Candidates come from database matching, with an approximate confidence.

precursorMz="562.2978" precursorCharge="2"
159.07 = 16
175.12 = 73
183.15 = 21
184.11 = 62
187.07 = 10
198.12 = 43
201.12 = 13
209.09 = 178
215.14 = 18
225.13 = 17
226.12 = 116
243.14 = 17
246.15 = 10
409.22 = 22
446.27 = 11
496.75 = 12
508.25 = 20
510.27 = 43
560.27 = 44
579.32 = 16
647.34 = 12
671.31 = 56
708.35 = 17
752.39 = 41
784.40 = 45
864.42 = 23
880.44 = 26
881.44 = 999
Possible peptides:
#1 NKPLYFADR [almost certain]
Chemical formula: C52H78N14O14; Theoretical neutral mass: 1122.5822 Da; Error: -1.0 ppm; Share of listed intensity explained: 72%; Bonds covered: 5 of 8; Protein: Annexin A2 (ANXA2, P07355); Position in protein: 265-273; Organism: Homo sapiens; Measured neutral mass: 1122.581 Da; Residues whose order the peaks leave open: N1-K2, F6-D8
Explained peaks:
internal AD-28	159.07
y1	175.12
internal AD	187.07
b2-18	225.13
b2-17	226.12
b2	243.14
b7-17^2	409.22
y8-17^2	496.75
y4	508.25
y5	671.31
y6	784.40
y7-17	864.42
y7	881.44

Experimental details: Organism: Homo sapiens. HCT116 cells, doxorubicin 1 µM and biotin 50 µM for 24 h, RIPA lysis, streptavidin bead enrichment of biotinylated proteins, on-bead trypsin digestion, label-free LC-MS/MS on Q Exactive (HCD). The digesting enzyme was trypsin. These spectra were measured on Q Exactive. The software merged each recognised isotope cluster into one peak at charge 1.